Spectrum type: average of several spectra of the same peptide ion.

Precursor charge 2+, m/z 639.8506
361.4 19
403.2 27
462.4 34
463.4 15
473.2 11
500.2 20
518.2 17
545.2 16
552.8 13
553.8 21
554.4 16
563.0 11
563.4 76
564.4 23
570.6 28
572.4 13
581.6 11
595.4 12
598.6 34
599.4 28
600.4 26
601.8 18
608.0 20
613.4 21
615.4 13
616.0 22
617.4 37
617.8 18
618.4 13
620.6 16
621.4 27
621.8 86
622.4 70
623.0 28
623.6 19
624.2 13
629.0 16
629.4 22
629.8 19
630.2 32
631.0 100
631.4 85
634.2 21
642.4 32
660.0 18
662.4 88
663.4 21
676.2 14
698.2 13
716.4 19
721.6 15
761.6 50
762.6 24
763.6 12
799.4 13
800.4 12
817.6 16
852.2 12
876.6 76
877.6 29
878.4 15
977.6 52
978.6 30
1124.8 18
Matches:
1. GPFTDVVTTTLK (99%)
Modifications: none
Chemical formula: C58H95N13O19
Calculated mass: 1277.6867 Da
Intensity explained: 45%
Bonds covered: 8 of 11
Order taken from the database: G1-P2, T10-K12
What each peak is: 631.0: parent-H2O^2; 662.4: y6; 563.4: y5; 876.6: y8; 977.6: y9; 761.6: y7; 617.4: b6; 462.4: y4; 978.6: y9 isotope; 877.6: y8 isotope; 403.2: b4; 762.6: y7 isotope; 564.4: y5 isotope; 663.4: y6 isotope; 500.2: b5-H2O; 361.4: y3; 716.4: b7; 1124.8: y10; 518.2: b5; 817.6: b8; 799.4: b8-H2O; 563.0: y10^2

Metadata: Sample species: Danio rerio. Fragmentation technique: CID. Expect fragment mass errors of up to 0.5 m/z.